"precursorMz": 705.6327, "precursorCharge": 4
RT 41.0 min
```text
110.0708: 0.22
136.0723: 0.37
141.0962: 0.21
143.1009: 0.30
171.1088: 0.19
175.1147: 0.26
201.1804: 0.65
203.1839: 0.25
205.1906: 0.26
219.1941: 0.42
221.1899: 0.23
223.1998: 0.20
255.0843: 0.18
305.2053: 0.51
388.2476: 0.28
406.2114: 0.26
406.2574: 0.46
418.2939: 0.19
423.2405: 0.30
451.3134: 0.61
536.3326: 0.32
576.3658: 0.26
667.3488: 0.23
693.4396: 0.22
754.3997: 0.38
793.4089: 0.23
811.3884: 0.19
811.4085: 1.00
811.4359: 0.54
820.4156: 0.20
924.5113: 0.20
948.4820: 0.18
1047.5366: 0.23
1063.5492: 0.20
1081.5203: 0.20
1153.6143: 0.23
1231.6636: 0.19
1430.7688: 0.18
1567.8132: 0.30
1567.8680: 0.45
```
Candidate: (itraq8)-TLGEDEDK(itraq8)AVTQLGSMLFTR
Reliability: 90%
PTMs: an iTRAQ 8-plex tag on the N-terminus and an iTRAQ 8-plex tag on K8 | Intensity explained: 35% | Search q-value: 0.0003 | Source protein: O-phosphoseryl-tRNA(Sec) selenium transferase (SEPSECS, A0ABI7Z5S2) | Location: 379-398 | Organism: Felis catus | Order not shown by the fragments: L2-G3, E4-A9, T11-Q12, F18-R20
Fragment matches: 406.2114 = y7^2, 406.2574 = b1, 423.2405 = y3, 536.3326 = y4, 576.3658 = b3, 667.3488 = y5, 754.3997 = y6, 793.4089 = y7-H2O, 811.4085 = y7, 924.5113 = y8, 1153.6143 = y10, 1567.8680 = b9

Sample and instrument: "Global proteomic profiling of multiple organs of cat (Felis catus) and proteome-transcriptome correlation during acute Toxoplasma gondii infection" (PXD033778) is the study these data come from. Derived from Felis catus. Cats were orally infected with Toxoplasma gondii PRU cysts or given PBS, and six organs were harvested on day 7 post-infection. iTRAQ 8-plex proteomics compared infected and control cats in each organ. Digestion was done with trypsin. The measurements were made on TripleTOF 5600.